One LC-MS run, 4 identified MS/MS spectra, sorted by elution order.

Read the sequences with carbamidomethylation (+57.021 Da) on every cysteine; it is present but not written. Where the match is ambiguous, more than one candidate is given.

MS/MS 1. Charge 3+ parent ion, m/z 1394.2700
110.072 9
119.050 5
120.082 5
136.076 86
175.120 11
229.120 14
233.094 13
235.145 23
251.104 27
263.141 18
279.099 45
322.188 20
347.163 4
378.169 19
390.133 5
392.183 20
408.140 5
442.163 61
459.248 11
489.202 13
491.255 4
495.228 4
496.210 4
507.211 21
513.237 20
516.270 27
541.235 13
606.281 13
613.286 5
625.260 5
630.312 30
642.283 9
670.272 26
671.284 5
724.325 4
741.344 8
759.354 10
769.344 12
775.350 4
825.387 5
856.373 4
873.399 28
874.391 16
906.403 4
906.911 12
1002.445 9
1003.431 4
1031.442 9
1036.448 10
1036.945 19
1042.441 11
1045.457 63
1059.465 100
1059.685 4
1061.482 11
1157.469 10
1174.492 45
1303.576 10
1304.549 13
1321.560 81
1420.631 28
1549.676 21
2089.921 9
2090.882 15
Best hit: [Carbamyl]-M[Oxidation]INFNPHFDLEDRDCKYDYVEVFDGENENGHFR [90%]
Modified residues: carbamylation on the N-terminus and oxidation on M1 | Precursor mass error: +3.1 ppm | Bonds covered: 15 of 32
Explained peaks: 110.072 [imm H], 120.082 [imm F], 136.076 [imm Y], 175.120 [y1], 229.120 [internal DL], 235.145 [internal YV-CO], 251.104 [internal YD-CO], 263.141 [internal YV], 279.099 [internal YD], 322.188 [y2], 378.169 [internal DYV], 392.183 [internal YVE], 442.163 [internal YDY], 459.248 [y3], 491.255 [internal YVEV], 507.211 [internal DYVE], 516.270 [y4], 541.235 [internal YDYV], 613.286 [y5-NH3], 630.312 [y5], 741.344 [y6-H2O], 759.354 [y6], 856.373 [y7-NH3], 873.399 [y7], 906.403 [y15 2+], 1002.445 [y8], 1036.448 [y17-H2O 2+], 1036.945 [y17-NH3 2+], 1045.457 [y17 2+], 1059.465 [y9], 1174.492 [y10], 1321.560 [y11], 1420.631 [y12], 1549.676 [y13]

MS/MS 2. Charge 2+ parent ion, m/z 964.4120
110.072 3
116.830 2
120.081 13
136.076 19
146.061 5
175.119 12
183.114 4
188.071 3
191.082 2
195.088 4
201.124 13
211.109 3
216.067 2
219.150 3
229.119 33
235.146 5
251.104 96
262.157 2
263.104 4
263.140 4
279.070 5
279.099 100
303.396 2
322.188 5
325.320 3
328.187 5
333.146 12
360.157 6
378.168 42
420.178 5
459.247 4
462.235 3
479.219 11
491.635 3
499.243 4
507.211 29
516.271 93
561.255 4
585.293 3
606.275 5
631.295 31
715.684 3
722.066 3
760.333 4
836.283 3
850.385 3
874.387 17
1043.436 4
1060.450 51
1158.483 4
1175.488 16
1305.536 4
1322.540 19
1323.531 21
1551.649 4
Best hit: DYVEVFDGENEN[Deamidated]GHFR [99%]
Modified residues: deamidation on N12 | Precursor mass error: +3.8 ppm | Bonds covered: 13 of 15
Explained peaks: 110.072 [imm H], 120.081 [imm F], 136.076 [imm Y], 175.119 [y1], 195.088 [internal GH], 201.124 [internal VE-CO], 211.109 [internal VE-H2O], 229.119 [internal VE], 235.146 [internal YV-CO], 251.104 [a2], 263.104 [internal FD], 263.140 [internal YV], 279.099 [b2], 322.188 [y2], 328.187 [internal VEV], 360.157 [b3-H2O], 378.168 [b3], 459.247 [y3], 479.219 [a4], 499.243 [y4-NH3], 507.211 [b4], 516.271 [y4], 606.275 [b5], 631.295 [y5], 760.333 [y6], 874.387 [y7], 1043.436 [y9-NH3], 1060.450 [y9], 1175.488 [y10], 1305.536 [y11-NH3], 1322.540 [y11]

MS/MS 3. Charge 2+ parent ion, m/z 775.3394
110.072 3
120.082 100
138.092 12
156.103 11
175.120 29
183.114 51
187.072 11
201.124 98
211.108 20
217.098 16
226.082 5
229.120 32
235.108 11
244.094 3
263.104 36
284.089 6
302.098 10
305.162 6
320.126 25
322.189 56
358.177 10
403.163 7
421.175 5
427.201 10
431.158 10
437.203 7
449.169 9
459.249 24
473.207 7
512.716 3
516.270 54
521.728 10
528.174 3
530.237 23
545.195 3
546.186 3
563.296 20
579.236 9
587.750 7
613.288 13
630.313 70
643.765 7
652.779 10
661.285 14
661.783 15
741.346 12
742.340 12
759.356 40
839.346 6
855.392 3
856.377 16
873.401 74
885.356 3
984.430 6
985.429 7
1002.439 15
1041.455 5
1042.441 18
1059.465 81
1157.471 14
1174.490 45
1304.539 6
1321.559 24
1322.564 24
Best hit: EVFDGENENGHFR [99%]
Modified residues: none | Precursor mass error: +3.2 ppm | Bonds covered: 11 of 12
Explained peaks: 110.072 [imm H], 120.082 [imm F], 175.120 [y1], 187.072 [internal GE], 201.124 [a2], 211.108 [b2-H2O], 226.082 [internal EN-H2O], 229.120 [b2], 235.108 [internal FD-CO], 244.094 [internal EN], 263.104 [internal FD], 284.089 [internal DGE-H2O], 302.098 [internal DGE], 305.162 [y2-NH3], 320.126 [internal FDG], 322.189 [y2], 358.177 [b3-H2O], 437.203 [y7 2+], 449.169 [internal FDGE], 459.249 [y3], 473.207 [b4-H2O], 516.270 [y4], 521.728 [y9-NH3 2+], 530.237 [y9 2+], 579.236 [y10-NH3 2+], 587.750 [y10 2+], 613.288 [y5-NH3], 630.313 [y5], 661.285 [y11 2+], 661.783 [y11 2+ isotope], 741.346 [y6-H2O], 759.356 [y6], 855.392 [y7-H2O], 856.377 [y7-NH3], 873.401 [y7], 984.430 [y8-H2O], 985.429 [y8-H2O isotope], 1002.439 [y8], 1041.455 [y9-H2O], 1042.441 [y9-NH3], 1059.465 [y9], 1157.471 [y10-NH3], 1174.490 [y10], 1304.539 [y11-NH3], 1321.559 [y11], 1322.564 [y11 isotope]

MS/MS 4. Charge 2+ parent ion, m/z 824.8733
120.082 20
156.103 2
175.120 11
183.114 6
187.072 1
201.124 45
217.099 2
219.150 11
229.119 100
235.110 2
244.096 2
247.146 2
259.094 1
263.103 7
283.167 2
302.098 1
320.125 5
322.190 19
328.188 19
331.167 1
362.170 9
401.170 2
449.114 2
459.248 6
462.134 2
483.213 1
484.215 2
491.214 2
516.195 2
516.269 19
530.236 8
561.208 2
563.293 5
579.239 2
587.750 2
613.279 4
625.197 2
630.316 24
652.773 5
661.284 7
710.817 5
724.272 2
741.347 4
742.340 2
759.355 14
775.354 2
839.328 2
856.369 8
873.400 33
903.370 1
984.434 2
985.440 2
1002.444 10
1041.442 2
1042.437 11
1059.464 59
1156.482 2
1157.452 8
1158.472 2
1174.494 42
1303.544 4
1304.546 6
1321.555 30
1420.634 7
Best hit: VEVFDGENENGHFR [99%]
Modified residues: none | Precursor mass error: +2.6 ppm | Bonds covered: 12 of 13
Explained peaks: 120.082 [imm F], 175.120 [y1], 187.072 [internal GE], 201.124 [a2], 219.150 [internal VF-CO], 229.119 [b2], 235.110 [internal FD-CO], 244.096 [internal EN], 247.146 [internal VF], 263.103 [internal FD], 302.098 [internal DGE], 320.125 [internal FDG], 322.190 [y2], 328.188 [b3], 362.170 [internal VFD], 459.248 [y3], 491.214 [internal EVFD], 516.269 [y4], 530.236 [y9 2+], 579.239 [y10-NH3 2+], 587.750 [y10 2+], 630.316 [y5], 652.773 [y11-NH3 2+], 661.284 [y11 2+], 710.817 [y12 2+], 741.347 [y6-H2O], 759.355 [y6], 856.369 [y7-NH3], 873.400 [y7], 984.434 [y8-H2O], 985.440 [y8-H2O isotope], 1002.444 [y8], 1042.437 [y9-NH3], 1059.464 [y9], 1156.482 [y10-H2O], 1174.494 [y10], 1303.544 [y11-H2O], 1304.546 [y11-H2O isotope], 1321.555 [y11], 1420.634 [y12]

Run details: Material from Homo sapiens was analysed. MS/MS fragmentation: HCD.